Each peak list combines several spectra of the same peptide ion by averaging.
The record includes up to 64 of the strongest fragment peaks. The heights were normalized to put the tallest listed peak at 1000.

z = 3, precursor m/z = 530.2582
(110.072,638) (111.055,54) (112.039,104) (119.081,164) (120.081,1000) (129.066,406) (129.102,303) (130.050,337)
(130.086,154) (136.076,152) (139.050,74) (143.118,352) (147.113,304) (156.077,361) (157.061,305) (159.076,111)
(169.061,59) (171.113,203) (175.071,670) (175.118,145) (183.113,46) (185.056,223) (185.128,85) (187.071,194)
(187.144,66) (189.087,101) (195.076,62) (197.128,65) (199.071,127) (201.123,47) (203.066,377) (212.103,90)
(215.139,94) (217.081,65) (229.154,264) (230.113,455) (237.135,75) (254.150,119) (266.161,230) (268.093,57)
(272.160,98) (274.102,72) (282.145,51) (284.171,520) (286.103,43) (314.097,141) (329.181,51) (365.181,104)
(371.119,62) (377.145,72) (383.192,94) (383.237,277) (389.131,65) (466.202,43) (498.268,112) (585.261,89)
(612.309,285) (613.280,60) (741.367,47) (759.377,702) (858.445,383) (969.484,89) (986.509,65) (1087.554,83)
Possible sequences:
* N[Deamidated]SEGLTQVFNDVHK [near certain, 99%]
Modified residues: deamidation on N1 | Elemental formula: C68H105N19O25 | Monoisotopic mass: 1587.7529 Da | Intensity explained: 75% | Protein match: N-acetylneuraminate epimerase (nanM, P39371)
Annotated peaks: 110.072 is H immonium; 120.081 is F immonium; 129.102 is y1-H2O; 130.086 is y1-NH3; 143.118 is internal GL-CO; 147.113 is y1; 159.076 is internal EG-CO; 169.061 is internal EG-H2O; 171.113 is internal GL; 175.071 is a2; 185.056 is b2-H2O; 187.071 is internal EG; 187.144 is internal LT-CO; 189.087 is internal SE-CO; 197.128 is internal LT-H2O; 199.071 is internal SE-H2O; 203.066 is b2; 212.103 is internal TQ-H2O; 215.139 is internal LT; 217.081 is internal SE; 230.113 is internal TQ; 237.135 is internal VH; 254.150 is internal GLT-H2O; 266.161 is y2-H2O; 272.160 is internal GLT; 274.102 is internal SEG; 284.171 is y2; 314.097 is b3-H2O; 329.181 is internal TQV; 371.119 is b4-H2O; 377.145 is internal FND; 383.237 is y3; 389.131 is b4; 466.202 is internal NDVH; 498.268 is y4; 612.309 is y5; 741.367 is y6-H2O; 759.377 is y6; 858.445 is y7; 969.484 is y8-NH3; 986.509 is y8; 1087.554 is y9

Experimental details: The sample was taken from Escherichia coli. The spectra were recorded with HCD fragmentation.